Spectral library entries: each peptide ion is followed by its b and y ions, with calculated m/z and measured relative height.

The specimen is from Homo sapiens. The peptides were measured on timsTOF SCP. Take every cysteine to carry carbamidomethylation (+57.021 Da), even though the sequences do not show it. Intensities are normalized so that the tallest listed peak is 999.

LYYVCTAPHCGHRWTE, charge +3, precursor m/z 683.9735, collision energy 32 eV
(277.155;428) = b2
(435.187;177) = y3
(440.218;999) = b3
(541.733;700) = y8++
(590.259;313) = y9++
(591.289;415) = y4
(625.778;639) = y10++
(676.302;320) = y11++
(699.317;408) = b5
(728.347;156) = y5
(756.317;707) = y12++
(785.369;245) = y6
(800.365;184) = b6
(805.851;320) = y13++
(887.383;415) = y14++
(945.400;136) = y7
(968.455;340) = b8
(968.914;367) = y15++
(1179.511;82) = y9

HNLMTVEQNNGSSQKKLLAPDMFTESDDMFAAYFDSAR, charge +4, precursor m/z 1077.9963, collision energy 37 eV
(246.156;338) = y2
(252.109;224) = b2
(333.188;304) = y3
(365.193;314) = b3
(413.200;114) = b7++
(415.196;347) = y7++
(448.215;190) = y4
(496.234;200) = b4
(589.769;200) = y10++
(591.272;461) = b10++
(595.283;228) = y5
(597.281;395) = b5
(663.299;409) = b12++
(696.350;90) = b6
(758.347;999) = y6
(812.833;314) = y14++
(825.392;219) = b7
(829.384;176) = y7
(900.421;361) = y8
(953.451;119) = b8
(955.481;271) = b17++
(1047.489;200) = y9
(1238.558;200) = b11
(1293.557;95) = y11

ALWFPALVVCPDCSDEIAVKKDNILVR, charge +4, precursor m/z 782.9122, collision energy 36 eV
(274.187;495) = y2
(307.703;724) = y5++
(371.208;907) = b3
(387.271;477) = y3
(429.264;458) = y7++
(493.311;247) = y8++
(500.355;477) = y4
(518.276;651) = b4
(614.398;321) = y5
(615.329;559) = b5
(686.366;449) = b6
(699.427;697) = y12++
(729.425;440) = y6
(799.450;192) = b7
(800.457;788) = y14++
(857.520;321) = y7
(880.472;917) = y15++
(898.519;431) = b8
(937.986;532) = y16++
(985.615;394) = y8
(986.512;467) = y17++
(997.587;247) = b9
(1066.527;495) = y18++
(1084.684;229) = y9
(1116.062;999) = y19++
(1136.561;238) = b20++
(1155.721;348) = y10
(1165.596;458) = y20++
(1257.656;431) = y22++